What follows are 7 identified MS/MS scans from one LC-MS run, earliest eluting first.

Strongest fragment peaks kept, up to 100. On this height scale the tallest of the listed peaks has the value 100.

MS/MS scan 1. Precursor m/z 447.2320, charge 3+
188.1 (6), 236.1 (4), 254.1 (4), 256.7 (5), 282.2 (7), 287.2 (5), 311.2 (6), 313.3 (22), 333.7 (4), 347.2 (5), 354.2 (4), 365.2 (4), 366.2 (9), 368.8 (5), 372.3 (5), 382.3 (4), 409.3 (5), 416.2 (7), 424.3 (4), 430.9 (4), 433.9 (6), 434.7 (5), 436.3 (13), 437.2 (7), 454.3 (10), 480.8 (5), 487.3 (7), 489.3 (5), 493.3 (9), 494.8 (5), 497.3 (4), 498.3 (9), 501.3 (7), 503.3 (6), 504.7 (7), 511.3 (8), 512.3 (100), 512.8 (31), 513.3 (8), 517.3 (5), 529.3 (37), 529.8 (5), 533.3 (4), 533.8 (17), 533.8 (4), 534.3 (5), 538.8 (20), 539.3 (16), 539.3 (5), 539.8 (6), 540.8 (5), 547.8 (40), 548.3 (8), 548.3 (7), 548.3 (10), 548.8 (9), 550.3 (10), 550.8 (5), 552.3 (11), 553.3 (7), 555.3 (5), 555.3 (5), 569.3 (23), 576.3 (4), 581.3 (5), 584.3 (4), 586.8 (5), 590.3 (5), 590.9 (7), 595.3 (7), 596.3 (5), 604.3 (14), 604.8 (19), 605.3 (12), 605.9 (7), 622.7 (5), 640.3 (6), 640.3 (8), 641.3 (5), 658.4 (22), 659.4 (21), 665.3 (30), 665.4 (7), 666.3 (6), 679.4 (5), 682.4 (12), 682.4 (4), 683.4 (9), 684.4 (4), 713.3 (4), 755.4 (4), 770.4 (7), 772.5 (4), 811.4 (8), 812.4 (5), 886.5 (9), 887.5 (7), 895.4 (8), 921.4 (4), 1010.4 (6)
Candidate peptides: {"KAISEELDHALN": "almost certain, 99%"}
Molecular formula: C57H94N16O21 | Share of listed intensity explained: 42% | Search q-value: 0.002
Ion assignments:
454.3  y4
569.3  y5
682.4  y6
811.4  y7
313.3  b3
529.3  b5
658.4  b6
886.5  b8
512.3  b9(2+)
547.8  b10(2+)
604.3  b11(2+)
436.3  y4-H2O
552.3  y5-NH3
665.3  y6-NH3
382.3  b4-H2O
511.3  b5-H2O
640.3  b6-H2O
538.8  b10-H2O(2+)
812.4  y7 13C

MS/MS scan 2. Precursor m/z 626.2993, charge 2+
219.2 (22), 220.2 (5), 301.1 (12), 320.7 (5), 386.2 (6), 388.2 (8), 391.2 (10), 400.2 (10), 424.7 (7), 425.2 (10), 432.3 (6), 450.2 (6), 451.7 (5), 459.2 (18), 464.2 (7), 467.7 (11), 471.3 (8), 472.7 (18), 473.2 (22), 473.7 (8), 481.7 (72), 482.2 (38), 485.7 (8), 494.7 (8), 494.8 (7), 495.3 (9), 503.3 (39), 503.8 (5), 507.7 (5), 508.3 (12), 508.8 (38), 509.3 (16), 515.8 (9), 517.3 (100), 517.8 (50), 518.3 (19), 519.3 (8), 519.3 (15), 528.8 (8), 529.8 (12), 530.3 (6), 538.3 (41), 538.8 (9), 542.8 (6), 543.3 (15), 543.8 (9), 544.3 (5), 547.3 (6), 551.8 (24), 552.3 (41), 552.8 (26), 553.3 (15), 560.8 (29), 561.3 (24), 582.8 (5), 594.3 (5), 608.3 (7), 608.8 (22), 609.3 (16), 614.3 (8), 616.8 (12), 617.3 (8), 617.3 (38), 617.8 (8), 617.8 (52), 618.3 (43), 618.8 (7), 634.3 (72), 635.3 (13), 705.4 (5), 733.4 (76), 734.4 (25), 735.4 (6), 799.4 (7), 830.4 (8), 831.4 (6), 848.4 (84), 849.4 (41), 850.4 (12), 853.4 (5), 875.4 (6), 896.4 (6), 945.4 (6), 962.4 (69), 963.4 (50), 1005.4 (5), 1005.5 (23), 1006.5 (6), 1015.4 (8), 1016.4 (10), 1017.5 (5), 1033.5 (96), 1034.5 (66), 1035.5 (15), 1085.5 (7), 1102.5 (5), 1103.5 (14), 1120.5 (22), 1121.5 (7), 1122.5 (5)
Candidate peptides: {"SFRQDVDNASL": "almost certain, 99%"}
Molecular formula: C52H82N16O20 | Share of listed intensity explained: 54% | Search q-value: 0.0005 | Protein match: Vimentin (VIM, P08670) | Taxon: Homo sapiens
Ion assignments:
219.2  y2
618.3  y6
733.4  y7
509.3  y9(2+)
582.8  y10(2+)
391.2  b3
634.3  b5
848.4  b7
962.4  b8
481.7  b8(2+)
1033.5  b9
517.3  b9(2+)
1120.5  b10
560.8  b10(2+)
386.2  y4-H2O
830.4  b7-H2O
945.4  b8-NH3
1015.4  b9-H2O
1016.4  b9-NH3
1102.5  b10-H2O
1103.5  b10-NH3
705.4  a6
1005.5  a9
519.3  y5 or b4
617.3  precursor-H2O(2+)
635.3  b5 13C
734.4  y7 13C
849.4  b7 13C
963.4  b8 13C
1034.5  b9 13C
1121.5  b10 13C

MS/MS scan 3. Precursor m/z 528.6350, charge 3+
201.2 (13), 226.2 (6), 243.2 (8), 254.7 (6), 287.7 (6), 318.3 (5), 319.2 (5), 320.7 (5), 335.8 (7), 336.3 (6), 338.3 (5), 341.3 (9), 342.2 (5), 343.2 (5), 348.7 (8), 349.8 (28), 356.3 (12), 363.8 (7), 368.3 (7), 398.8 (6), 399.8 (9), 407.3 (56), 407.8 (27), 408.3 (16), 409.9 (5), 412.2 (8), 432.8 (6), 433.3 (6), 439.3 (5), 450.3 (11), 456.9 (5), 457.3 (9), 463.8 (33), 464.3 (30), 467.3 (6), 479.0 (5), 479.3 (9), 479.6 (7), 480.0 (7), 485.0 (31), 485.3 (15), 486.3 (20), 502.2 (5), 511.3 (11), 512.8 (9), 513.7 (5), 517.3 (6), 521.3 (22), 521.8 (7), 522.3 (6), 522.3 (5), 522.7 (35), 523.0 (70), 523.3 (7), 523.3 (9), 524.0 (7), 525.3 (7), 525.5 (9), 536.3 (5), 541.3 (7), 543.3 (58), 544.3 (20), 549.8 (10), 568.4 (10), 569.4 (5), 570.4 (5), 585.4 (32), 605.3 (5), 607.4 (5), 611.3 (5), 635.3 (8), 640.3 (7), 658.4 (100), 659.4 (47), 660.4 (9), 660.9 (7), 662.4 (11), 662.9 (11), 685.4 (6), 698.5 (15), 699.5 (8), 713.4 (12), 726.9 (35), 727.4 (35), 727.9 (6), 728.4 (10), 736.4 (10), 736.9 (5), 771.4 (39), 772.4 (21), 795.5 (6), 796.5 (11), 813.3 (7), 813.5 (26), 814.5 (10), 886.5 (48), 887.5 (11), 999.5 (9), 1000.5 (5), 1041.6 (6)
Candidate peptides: {"KKVTQLDLDGPKEL": "almost certain, 99%"}
Molecular formula: C70H122N18O23 | Share of listed intensity explained: 60% | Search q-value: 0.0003 | Protein match: 28 kDa heat- and acid-stable phosphoprotein (PDAP1, Q13442) | Taxon: Homo sapiens
Ion assignments:
486.3  y4
543.3  y5
658.4  y6
771.4  y7
886.5  y8
999.5  y9
356.3  b3
457.3  b4
585.4  b5
698.5  b6
349.8  b6(2+)
813.5  b7
407.3  b7(2+)
463.8  b8(2+)
1041.6  b9
521.3  b9(2+)
549.8  b10(2+)
662.4  b12(2+)
726.9  b13(2+)
485.0  b13(3+)
243.2  y2-H2O
525.3  y5-H2O
640.3  y6-H2O
338.3  b3-H2O
439.3  b4-H2O
568.4  b5-NH3
795.5  b7-H2O
796.5  b7-NH3
523.0  precursor-H2O(3+)
544.3  y5 13C
659.4  y6 13C
699.5  b6 13C
772.4  y7 13C
814.5  b7 13C
887.5  y8 13C
1000.5  y9 13C

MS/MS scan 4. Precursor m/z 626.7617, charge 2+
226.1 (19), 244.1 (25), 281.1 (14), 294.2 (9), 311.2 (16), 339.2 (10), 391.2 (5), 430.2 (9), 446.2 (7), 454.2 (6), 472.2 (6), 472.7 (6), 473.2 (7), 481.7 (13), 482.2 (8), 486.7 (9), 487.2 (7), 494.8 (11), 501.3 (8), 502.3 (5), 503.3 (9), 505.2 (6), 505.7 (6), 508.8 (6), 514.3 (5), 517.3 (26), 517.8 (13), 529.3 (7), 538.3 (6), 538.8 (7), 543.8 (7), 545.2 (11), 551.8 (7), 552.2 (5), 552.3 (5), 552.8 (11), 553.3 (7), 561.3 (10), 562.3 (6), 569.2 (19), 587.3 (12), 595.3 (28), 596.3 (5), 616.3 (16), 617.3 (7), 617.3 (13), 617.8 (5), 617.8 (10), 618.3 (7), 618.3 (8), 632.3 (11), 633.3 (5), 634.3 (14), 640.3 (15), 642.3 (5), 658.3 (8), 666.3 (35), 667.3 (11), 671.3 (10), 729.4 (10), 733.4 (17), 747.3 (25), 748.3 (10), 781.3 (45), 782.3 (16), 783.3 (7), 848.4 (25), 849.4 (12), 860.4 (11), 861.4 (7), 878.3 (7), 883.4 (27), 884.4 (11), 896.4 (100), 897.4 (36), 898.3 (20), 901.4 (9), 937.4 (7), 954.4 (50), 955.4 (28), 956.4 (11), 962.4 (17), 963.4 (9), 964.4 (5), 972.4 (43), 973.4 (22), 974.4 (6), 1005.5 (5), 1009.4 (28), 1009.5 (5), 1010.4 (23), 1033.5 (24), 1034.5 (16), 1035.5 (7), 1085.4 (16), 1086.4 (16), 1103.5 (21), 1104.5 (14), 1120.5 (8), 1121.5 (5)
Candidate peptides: {"ENIDDAKDAMM": "almost certain, 99%"}
Molecular formula: C49H81N13O21S2 | Share of listed intensity explained: 48% | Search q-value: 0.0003 | Protein match: Cold-inducible RNA-binding protein (CIRBP, Q14011) | Taxon: Homo sapiens
Ion assignments:
281.1  y2
595.3  y5
666.3  y6
781.3  y7
391.2  y7(2+)
896.4  y8
1009.4  y9
505.2  y9(2+)
244.1  b2
472.2  b4
587.3  b5
658.3  b6
901.4  b8
972.4  b9
1103.5  b10
878.3  y8-H2O
226.1  b2-H2O
339.2  b3-H2O
454.2  b4-H2O
569.2  b5-H2O
640.3  b6-H2O
883.4  b8-H2O
954.4  b9-H2O
1085.4  b10-H2O
617.8  precursor-H2O(2+)
596.3  y5 13C
667.3  y6 13C
782.3  y7 13C
897.4  y8 13C
973.4  b9 13C
1104.5  b10 13C

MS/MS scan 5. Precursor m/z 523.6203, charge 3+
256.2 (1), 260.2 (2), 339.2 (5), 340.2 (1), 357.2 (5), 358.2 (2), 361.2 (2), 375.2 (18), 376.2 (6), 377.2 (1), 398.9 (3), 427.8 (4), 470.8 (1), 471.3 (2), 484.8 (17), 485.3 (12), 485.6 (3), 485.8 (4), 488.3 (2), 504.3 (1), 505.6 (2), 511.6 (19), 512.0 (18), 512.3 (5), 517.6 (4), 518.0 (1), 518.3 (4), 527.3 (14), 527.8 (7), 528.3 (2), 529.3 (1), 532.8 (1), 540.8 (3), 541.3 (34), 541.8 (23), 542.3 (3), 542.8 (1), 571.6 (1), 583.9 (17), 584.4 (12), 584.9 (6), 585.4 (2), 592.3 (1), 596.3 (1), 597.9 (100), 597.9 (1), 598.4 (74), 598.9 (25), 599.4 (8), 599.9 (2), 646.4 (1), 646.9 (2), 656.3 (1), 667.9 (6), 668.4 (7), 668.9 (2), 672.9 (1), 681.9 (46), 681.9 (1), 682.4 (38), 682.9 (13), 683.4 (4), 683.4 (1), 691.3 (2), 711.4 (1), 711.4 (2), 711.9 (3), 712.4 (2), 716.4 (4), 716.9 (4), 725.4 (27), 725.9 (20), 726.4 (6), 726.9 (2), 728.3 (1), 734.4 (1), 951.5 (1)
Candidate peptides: {"RDGRGALQNIIPAST": "almost certain, 99%"}
Molecular formula: C65H113N23O22 | Share of listed intensity explained: 37% | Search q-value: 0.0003 | Protein match: Glyceraldehyde-3-phosphate dehydrogenase (GAPDH, P04406) | Taxon: Homo sapiens
Ion assignments:
375.2  y4
427.8  b8(2+)
484.8  b9(2+)
541.3  b10(2+)
597.9  b11(2+)
681.9  b13(2+)
725.4  b14(2+)
517.6  precursor-H2O(3+)
376.2  y4 13C

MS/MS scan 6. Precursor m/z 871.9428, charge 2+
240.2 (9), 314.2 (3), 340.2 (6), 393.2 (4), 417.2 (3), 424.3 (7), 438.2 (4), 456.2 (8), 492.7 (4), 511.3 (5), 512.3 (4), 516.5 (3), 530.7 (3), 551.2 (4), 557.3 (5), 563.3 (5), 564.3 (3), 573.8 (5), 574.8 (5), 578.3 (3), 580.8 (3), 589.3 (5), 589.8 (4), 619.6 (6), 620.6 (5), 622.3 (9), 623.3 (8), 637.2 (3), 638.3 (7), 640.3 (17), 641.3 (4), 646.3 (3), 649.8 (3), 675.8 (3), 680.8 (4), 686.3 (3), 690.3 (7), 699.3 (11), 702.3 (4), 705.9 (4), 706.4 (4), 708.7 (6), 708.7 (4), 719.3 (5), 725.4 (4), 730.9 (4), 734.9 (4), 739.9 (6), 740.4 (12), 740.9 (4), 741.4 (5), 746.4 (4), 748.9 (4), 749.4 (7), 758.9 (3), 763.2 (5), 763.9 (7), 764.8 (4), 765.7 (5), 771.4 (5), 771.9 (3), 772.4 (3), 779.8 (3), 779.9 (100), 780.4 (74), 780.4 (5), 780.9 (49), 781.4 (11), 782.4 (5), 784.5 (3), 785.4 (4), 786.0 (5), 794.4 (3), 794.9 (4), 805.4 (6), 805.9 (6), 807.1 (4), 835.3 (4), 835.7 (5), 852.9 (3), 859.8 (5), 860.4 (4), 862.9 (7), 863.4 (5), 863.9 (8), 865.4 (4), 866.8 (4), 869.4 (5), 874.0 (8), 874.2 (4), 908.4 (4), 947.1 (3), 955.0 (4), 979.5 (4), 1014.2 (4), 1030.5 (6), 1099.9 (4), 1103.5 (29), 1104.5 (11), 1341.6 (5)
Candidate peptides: {"ALPAASEPVIRSSAENM": "almost certain, 99%"}
Molecular formula: C73H123N21O26S | Share of listed intensity explained: 30% | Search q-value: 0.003 | Protein match: Reticulon-4 (RTN4, Q9NQC3) | Taxon: Homo sapiens
Ion assignments:
393.2  y3
551.2  y5
638.3  y6
794.4  y7
1103.5  y10
779.9  y15(2+)
424.3  b5
511.3  b6
640.3  b7
740.4  b15(2+)
622.3  b7-H2O
719.3  b8-H2O
641.3  b7 13C
1104.5  y10 13C

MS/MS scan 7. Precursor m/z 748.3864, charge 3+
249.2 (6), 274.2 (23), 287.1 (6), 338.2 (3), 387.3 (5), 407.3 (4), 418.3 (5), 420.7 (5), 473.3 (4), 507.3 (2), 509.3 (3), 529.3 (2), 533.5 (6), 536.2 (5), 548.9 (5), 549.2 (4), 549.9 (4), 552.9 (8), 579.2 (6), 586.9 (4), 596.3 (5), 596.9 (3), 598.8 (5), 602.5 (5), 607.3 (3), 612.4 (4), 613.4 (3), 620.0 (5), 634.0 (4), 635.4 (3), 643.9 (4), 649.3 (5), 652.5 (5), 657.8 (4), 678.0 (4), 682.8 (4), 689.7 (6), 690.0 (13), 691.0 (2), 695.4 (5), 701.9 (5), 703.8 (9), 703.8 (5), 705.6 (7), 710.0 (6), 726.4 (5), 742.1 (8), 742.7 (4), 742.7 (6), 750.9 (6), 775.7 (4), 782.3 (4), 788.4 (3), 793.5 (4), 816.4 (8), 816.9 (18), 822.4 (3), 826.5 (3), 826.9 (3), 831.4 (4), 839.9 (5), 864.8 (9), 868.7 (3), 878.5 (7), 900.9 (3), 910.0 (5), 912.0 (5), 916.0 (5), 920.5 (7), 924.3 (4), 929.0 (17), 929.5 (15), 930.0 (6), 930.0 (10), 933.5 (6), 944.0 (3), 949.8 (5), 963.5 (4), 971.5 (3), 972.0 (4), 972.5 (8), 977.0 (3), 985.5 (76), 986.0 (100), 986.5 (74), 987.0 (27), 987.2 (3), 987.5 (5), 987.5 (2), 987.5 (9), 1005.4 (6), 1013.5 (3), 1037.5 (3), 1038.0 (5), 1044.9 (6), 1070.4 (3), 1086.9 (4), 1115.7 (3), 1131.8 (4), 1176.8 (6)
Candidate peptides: {"DTKNKDGVLVDEFGLPQIPAS": "almost certain, 99%"}
Molecular formula: C99H159N25O34 | Share of listed intensity explained: 25% | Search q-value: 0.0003 | Protein match: Charged multivesicular body protein 5 (CHMP5, Q9NZZ3) | Taxon: Homo sapiens
Ion assignments:
274.2  y3
387.3  y4
612.4  y6
929.5  y9
971.5  b9
816.4  b15(2+)
864.8  b16(2+)
929.0  b17(2+)
986.0  b18(2+)
690.0  b19(3+)

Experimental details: This one is from Homo sapiens. Experimental condition: material: neural retina; clinical group: healthy (no visual impairment). The peptides come from proteins digested with chymotrypsin. Data were collected on timsTOF Pro 2. MS2 resolution: low (0.5 m/z tolerance).